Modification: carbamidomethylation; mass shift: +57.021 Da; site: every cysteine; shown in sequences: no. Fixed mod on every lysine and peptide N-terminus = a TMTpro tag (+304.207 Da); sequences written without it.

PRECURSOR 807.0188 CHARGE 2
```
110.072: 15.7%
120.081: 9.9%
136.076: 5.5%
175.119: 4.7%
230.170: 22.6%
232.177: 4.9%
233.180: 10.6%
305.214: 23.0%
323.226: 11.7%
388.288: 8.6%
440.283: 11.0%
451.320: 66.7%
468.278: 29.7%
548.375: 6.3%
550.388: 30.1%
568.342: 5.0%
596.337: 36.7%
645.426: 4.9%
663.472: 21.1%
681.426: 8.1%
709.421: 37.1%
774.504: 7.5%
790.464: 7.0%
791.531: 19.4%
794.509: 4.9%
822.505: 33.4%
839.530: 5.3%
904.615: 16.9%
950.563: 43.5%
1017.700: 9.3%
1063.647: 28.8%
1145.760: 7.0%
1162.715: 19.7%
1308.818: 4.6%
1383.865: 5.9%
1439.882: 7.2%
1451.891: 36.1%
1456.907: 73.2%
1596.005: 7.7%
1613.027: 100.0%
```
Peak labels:
y1 +K	451.320
y2 +V	550.388
y3 +L	663.472
y4 +Q	791.531
y5 +L	904.615
y6 +L	1017.700
y7 +Q	1145.760
b1 +Y	468.278
b2 +Q	596.337
b3 +L	709.421
b4 +L	822.505
b5 +Q	950.563
b6 +L	1063.647
b7 +V	1162.715
y4-NH3	774.504
a1	440.283
a2	568.342
a3	681.426
a4	794.509
precursor	1613.027
imm(Y)	136.076
whole tag	305.214
ID: YQLLQLVK
Assignment confidence: 99%
Elemental formula: C64[13C]14H131N13[15N]4O18; Theoretical neutral mass: 1612.0209 Da; Precursor mass error: +1.3 ppm; Share of listed intensity explained: 70%; Bond coverage: 7 of 7; Source protein: Matrin-3 (MATR3, A0A9F2QXG2); Species: Python bivittatus; Precursor neutral mass: 1612.023 Da

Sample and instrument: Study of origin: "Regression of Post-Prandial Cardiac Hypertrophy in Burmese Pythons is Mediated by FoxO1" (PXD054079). organism=Python bivittatus. Recorded for this sample: material: heart ventricle tissue; mixed: pooled feeding timepoints (TMT multiplex). Cleavage enzyme: trypsin. Instrument used: Q Exactive HF-X. Where isotope peaks gave a fragment's charge, it was converted to its singly charged m/z.